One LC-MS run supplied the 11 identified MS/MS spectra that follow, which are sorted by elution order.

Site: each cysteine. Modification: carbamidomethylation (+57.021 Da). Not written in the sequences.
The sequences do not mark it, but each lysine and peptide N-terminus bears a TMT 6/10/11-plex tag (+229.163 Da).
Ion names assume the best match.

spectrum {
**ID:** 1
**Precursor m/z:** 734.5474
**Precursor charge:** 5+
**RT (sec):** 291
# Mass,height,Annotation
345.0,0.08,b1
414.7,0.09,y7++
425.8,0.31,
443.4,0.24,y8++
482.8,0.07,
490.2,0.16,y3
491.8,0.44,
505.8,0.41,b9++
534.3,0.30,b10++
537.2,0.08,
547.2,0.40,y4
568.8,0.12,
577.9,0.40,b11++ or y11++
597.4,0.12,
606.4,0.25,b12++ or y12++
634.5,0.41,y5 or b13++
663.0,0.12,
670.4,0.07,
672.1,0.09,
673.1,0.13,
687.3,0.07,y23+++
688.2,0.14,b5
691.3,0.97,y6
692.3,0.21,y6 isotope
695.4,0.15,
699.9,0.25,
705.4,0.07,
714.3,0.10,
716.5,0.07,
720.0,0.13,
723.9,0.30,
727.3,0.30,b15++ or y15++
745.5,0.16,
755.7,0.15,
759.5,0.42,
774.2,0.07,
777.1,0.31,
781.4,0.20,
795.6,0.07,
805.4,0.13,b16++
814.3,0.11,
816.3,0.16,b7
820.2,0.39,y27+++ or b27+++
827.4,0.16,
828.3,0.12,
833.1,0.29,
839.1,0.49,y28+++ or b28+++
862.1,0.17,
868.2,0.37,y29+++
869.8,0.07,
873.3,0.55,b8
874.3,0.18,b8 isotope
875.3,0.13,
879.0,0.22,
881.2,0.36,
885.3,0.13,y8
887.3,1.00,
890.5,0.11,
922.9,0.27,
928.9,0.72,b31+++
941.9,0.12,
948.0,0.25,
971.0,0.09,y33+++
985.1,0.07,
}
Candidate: DGQGTAGGHGSGGGQRPGGGHGSGGGQGPGDGHGSGGGK
Estimated probability: 0.99

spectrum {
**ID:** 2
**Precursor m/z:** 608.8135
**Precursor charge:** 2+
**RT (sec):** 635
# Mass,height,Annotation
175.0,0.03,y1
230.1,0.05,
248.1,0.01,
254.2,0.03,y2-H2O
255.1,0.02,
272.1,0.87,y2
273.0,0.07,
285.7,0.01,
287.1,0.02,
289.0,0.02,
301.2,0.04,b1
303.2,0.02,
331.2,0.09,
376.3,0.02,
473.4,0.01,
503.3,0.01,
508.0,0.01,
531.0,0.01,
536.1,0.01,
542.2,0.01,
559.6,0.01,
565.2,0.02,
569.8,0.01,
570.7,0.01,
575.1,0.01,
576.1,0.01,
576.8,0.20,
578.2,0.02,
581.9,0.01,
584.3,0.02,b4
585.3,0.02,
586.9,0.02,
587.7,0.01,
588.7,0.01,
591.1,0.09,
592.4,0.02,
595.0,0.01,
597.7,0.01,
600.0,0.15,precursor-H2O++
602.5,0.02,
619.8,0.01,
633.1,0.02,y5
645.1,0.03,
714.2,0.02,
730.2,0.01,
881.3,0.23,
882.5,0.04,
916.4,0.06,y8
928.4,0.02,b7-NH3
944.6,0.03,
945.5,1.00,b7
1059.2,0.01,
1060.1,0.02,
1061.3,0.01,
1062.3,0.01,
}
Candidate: APGEVM[Oxidation]DPR
Estimated probability: 0.90

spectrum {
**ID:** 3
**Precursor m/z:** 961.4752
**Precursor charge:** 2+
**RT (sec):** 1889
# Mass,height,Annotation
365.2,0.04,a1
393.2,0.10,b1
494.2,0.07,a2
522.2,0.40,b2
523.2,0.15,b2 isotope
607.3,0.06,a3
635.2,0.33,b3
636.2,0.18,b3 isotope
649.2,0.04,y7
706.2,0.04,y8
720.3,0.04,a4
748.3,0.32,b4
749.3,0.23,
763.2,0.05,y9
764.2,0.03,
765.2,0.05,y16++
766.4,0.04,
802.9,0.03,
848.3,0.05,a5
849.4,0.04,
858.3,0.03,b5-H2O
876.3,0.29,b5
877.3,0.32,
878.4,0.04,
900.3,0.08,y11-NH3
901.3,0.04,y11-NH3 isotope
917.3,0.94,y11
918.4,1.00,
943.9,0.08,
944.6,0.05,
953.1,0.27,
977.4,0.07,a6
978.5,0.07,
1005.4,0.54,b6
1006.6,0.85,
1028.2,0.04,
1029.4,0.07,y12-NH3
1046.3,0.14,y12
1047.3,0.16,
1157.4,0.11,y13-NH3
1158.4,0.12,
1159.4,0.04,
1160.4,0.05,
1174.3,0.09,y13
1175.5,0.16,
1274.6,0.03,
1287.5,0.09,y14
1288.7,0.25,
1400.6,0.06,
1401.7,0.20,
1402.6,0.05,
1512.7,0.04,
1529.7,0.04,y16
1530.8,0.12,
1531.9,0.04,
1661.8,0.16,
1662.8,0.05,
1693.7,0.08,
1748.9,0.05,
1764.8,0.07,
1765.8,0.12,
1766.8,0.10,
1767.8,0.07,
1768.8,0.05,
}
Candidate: YELLQEPGGGGSGGESR
Estimated probability: 0.99

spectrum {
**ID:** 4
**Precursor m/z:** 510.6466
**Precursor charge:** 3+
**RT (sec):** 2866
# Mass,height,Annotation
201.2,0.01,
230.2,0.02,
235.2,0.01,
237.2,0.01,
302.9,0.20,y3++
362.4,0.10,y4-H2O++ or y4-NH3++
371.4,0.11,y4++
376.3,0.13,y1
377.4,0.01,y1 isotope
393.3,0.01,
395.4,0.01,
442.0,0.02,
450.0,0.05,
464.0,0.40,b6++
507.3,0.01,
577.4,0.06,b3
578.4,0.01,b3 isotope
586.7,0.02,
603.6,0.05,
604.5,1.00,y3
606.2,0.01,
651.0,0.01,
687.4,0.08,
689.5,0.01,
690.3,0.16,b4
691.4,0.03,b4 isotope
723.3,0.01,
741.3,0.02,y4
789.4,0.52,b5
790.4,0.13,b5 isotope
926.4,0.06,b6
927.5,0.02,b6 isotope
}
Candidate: YLAIVHPMK
Estimated probability: 0.99

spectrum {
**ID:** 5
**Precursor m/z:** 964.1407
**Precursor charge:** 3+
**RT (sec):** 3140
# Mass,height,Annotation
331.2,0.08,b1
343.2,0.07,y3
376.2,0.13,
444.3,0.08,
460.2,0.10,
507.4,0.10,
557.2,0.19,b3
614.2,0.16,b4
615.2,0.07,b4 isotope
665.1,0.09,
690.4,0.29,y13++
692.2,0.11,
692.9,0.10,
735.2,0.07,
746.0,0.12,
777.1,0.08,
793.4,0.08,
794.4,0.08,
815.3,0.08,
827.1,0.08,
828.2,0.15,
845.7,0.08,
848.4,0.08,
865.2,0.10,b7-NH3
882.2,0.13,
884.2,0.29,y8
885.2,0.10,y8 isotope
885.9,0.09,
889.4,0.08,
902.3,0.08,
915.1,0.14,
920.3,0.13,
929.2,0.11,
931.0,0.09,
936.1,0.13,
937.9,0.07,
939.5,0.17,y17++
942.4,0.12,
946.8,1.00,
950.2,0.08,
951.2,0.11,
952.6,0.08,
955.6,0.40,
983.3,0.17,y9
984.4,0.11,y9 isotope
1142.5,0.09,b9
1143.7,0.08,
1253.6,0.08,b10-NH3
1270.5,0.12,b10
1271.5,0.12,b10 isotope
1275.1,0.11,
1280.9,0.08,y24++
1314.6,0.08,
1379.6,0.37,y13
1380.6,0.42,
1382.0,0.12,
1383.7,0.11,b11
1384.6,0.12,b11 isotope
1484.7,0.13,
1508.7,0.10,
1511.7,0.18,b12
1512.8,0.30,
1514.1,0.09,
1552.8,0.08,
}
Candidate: TPEGPGNMEQIQPEGIVGSMEHPAR
Estimated probability: 0.99

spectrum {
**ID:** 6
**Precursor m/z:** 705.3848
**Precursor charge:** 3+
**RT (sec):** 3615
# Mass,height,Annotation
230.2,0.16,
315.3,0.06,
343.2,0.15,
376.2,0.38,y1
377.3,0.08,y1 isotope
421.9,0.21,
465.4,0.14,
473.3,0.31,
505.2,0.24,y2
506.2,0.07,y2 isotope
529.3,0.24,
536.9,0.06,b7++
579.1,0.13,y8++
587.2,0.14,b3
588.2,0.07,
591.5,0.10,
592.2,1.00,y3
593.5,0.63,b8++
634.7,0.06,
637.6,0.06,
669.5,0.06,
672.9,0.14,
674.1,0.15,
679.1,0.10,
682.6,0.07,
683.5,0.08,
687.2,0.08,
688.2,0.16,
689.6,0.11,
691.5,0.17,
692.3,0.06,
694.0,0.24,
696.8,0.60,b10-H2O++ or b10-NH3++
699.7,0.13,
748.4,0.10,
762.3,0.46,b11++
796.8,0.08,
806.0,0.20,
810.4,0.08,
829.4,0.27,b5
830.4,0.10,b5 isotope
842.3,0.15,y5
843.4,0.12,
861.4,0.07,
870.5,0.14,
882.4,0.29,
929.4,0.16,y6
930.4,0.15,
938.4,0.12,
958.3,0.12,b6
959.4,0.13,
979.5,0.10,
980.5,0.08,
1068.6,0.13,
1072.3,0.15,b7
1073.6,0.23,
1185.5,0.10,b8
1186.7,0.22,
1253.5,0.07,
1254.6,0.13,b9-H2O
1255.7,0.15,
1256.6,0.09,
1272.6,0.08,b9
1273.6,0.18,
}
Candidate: VEELEENISHLSEK
Estimated probability: 0.99

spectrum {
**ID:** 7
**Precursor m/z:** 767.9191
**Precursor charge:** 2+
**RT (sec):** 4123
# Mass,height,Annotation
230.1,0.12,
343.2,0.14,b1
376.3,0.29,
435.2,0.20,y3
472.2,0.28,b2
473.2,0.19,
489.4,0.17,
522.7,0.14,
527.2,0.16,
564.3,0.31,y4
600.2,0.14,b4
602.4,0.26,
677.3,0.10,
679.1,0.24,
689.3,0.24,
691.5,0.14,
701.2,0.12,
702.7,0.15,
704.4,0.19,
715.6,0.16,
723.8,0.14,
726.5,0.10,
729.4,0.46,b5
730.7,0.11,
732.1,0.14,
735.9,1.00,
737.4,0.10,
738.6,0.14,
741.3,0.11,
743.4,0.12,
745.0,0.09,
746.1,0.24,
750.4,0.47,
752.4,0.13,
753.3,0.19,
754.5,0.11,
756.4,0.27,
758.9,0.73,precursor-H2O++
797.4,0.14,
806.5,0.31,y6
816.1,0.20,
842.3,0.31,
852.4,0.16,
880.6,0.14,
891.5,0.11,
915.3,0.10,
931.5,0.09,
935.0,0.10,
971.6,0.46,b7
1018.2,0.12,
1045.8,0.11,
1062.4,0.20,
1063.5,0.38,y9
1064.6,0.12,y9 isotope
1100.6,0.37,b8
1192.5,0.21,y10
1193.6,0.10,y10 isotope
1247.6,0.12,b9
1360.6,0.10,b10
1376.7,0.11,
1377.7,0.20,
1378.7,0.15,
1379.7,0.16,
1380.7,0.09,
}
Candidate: LEGAEIEEFLR
Estimated probability: 0.99

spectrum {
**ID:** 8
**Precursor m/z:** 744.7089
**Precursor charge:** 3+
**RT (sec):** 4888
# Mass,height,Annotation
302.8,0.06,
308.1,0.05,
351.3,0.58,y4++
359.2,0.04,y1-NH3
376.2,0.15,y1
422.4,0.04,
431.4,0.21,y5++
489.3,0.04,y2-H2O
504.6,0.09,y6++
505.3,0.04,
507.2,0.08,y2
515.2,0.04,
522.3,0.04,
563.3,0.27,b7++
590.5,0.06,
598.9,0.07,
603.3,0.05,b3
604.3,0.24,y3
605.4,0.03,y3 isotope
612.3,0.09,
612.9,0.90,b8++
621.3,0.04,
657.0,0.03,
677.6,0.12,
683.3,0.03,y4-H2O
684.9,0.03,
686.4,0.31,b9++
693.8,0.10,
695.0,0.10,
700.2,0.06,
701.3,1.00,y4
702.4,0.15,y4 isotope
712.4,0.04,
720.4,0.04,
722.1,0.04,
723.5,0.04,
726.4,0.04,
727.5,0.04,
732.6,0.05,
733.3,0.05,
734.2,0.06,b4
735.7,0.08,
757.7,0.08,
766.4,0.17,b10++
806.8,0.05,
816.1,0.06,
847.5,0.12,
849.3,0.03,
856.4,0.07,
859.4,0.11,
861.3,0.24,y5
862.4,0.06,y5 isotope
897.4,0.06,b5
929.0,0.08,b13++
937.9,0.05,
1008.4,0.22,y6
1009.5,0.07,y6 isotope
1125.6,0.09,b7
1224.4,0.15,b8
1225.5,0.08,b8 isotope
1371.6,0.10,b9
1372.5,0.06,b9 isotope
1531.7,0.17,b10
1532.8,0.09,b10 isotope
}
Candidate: LMEMYNNVFCPPMK
Estimated probability: 0.99

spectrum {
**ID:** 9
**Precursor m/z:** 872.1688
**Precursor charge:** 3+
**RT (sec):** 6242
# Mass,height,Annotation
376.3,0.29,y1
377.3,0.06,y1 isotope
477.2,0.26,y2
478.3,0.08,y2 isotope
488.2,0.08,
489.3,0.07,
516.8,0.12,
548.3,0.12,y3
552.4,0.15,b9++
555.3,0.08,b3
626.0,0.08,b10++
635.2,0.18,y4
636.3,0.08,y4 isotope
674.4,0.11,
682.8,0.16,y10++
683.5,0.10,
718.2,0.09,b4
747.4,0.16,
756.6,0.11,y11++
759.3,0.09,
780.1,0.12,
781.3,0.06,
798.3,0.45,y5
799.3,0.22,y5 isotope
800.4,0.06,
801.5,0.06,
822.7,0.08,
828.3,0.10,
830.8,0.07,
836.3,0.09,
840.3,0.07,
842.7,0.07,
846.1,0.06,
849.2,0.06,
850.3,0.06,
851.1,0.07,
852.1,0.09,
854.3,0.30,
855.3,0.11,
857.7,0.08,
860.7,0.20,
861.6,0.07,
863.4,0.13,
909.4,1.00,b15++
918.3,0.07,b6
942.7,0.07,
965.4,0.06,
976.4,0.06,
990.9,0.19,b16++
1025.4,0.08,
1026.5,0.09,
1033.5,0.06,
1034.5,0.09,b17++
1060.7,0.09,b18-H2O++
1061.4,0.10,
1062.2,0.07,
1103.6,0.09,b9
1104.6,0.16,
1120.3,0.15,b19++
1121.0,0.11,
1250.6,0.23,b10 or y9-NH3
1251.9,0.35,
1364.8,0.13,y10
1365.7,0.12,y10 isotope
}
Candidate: VLLYSLGGAFPIENIYSATK
Estimated probability: 0.99

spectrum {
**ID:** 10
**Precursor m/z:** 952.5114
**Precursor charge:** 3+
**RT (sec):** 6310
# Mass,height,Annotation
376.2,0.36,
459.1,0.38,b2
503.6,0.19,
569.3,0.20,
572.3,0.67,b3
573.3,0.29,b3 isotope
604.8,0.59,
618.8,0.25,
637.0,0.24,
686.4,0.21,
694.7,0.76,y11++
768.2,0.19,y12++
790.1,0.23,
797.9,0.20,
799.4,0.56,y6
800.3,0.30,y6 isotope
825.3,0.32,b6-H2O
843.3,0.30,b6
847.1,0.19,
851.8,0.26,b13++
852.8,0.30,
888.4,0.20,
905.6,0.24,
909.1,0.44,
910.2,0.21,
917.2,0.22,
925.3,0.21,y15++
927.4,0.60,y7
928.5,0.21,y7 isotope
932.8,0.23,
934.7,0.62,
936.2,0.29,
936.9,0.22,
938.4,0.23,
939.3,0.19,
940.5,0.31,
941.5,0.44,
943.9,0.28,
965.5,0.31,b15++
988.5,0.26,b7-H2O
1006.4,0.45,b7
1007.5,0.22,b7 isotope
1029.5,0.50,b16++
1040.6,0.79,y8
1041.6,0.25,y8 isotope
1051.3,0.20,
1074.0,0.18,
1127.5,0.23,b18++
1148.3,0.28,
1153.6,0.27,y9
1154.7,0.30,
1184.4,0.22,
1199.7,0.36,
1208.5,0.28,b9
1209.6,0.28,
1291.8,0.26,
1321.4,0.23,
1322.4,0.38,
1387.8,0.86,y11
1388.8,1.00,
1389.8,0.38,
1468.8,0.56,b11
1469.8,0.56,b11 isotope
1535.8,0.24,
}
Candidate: NDIPSSYMALFPHLLQPVLWER
Estimated probability: 0.99

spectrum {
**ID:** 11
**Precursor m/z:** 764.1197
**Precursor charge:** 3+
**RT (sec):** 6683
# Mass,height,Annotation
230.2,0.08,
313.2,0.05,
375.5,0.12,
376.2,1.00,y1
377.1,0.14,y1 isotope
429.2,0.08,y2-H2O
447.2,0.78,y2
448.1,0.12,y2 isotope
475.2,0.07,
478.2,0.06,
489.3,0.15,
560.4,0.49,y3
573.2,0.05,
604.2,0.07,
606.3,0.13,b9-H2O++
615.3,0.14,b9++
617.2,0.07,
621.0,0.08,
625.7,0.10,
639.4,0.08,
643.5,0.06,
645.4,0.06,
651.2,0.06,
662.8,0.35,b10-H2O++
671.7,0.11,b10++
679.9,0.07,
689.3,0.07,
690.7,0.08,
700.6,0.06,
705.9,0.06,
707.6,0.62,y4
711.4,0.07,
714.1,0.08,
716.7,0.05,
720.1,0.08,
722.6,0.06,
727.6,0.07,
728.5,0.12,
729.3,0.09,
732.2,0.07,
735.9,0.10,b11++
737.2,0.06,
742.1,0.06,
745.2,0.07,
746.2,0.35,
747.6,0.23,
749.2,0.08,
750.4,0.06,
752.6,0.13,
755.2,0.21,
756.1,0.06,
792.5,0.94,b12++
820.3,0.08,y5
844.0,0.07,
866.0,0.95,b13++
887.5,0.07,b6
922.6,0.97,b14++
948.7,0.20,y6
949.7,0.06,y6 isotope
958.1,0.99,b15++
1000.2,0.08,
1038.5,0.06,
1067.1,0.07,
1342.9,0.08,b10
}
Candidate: EQLSEALQTIQLFLAK
Estimated probability: 0.99

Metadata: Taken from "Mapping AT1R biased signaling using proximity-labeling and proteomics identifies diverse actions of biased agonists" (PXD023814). The material is from Homo sapiens. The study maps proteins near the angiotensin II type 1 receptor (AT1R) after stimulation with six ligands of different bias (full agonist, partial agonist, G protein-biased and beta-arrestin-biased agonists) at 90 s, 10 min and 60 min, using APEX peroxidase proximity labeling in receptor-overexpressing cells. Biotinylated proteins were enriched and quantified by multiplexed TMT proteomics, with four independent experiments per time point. Recorded for this sample: material: cells (streptavidin-enriched proximity-labeled proteins); genotype: doxycycline-inducible AT1R-APEX overexpression; extract: biotin-streptavidin enrichment; method: TMT multiplexed labeling, Orbitrap. Peptides were generated by digestion with trypsin. Note that fragmentation was by CID. MS2 resolution: low (0.5 m/z tolerance).